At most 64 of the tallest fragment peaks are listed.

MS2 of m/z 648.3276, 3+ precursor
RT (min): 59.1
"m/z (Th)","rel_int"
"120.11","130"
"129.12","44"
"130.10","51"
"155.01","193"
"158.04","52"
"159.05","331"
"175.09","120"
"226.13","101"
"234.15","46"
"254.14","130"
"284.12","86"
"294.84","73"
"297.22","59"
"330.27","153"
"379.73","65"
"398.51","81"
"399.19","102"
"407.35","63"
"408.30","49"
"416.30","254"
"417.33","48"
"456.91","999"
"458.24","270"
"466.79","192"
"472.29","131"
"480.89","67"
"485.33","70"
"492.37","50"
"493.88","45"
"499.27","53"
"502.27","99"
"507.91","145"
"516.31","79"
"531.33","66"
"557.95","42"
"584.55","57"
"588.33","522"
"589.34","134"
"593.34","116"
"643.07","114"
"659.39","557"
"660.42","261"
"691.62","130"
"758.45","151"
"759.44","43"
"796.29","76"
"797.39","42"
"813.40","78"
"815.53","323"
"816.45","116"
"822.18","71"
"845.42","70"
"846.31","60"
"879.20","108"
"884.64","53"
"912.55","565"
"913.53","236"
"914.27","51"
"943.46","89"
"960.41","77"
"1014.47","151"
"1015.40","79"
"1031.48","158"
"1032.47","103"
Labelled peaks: y1 = 175.09; y3 = 416.30; y4 = 531.33; y5 = 588.33; y5++ = 294.84; y6 = 659.39; y6++ = 330.27; y7 = 758.45; y7++ = 379.73; y8 = 815.53; y9 = 912.55; y9++ = 456.91; y10++ = 492.37; y13++ = 691.62; y15++ = 822.18; y16++ = 879.20; b6++ = 407.35; b7 = 960.41; b7++ = 480.89; b8 = 1031.48; b8++ = 516.31; b10++ = 593.34; b11++ = 643.07; y1-NH3 = 158.04; b2-NH3 = 284.12; b6-NH3 = 796.29; b7-NH3 = 943.46; b8-NH3 = 1014.47; y8-H2O++ or y3-NH3 = 399.19; immonium F = 120.11; immonium W = 159.05; y3 M+1 = 417.33; y5 M+1 = 589.34; y6 M+1 = 660.42; y7 M+1 = 759.44; b6-NH3 M+1 = 797.39; y8 M+1 = 816.45; y9 M+1 = 913.53; b8-NH3 M+1 = 1015.40; b8 M+1 = 1032.47
Matches:
* WNNFHNFAPGVAGDLKR 99%
Modifications: none
Monoisotopic mass: 1941.9598 Da
Precursor error: +0.6 ppm
Share of listed intensity explained: 76%
Bond coverage: 13 of 16
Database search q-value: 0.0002
Observed mass: 1941.961 Da
Order not fixed by the main ion series: N3-F4, H5-N6, L15-K16

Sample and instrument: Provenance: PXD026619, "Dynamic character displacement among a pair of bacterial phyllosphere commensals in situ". Species listed for the study: Rhizobium sp. Leaf68 and Sphingomonas sp. Leaf257. Enzyme used for proteolysis: trypsin. Instrument and fragmentation method: Orbitrap Fusion, HCD. Fragment tolerance: 0.5 m/z.